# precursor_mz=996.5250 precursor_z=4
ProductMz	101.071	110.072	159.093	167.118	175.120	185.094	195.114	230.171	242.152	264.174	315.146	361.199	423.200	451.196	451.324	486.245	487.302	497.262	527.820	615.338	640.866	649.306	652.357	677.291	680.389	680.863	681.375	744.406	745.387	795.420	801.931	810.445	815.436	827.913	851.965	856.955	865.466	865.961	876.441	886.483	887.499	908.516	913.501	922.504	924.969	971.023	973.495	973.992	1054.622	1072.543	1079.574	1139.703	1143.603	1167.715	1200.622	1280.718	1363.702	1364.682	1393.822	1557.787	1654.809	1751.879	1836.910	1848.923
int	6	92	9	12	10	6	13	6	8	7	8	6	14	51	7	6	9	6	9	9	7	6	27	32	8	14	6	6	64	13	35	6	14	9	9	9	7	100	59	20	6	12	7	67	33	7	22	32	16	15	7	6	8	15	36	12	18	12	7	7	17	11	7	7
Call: (+42.01)-AAEHPEPPK(+304.21)GELQLPPPPPPGHYGAWAAQELQAR, 0.99
Modified residues: acetylation on the N-terminus and a TMTpro tag on K9
Monoisotopic mass: 3982.0451 Da
Mass error: +6.5 ppm
Intensity explained: 79%
Bond coverage: 21 of 33
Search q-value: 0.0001
Observed mass: 3982.071 Da
Marked peaks:
865.961 → b13++
110.072 → H immonium
922.504 → b14++
745.387 → b11++
876.441 → y16++
451.196 → b4
1200.622 → y11
801.931 → b12++
924.969 → y17++
677.291 → b6
973.992 → y18++ isotope
652.357 → b9++
973.495 → y18++
886.483 → y8
1654.809 → y15
680.863 → b10++
815.436 → y7
423.200 → a4
195.114 → int. PP
167.118 → int. PP-CO
1751.879 → y16
175.120 → y1
159.093 → W immonium
615.338 → b14+++
487.302 → y4
827.913 → y15++
856.955 → b13-H2O++
1143.603 → y10
242.152 → int. LQ
315.146 → int. GAW
913.501 → b14-H2O++
971.023 → b15++
1848.923 → y17
744.406 → y6
101.071 → Q immonium
185.094 → b2
497.262 → b11+++

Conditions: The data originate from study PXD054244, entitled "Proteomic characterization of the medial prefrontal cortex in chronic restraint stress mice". Taxonomy: Mus musculus. The sample: material: medial prefrontal cortex. The peptides result from digestion with trypsin. Instrument | Orbitrap Fusion Lumos.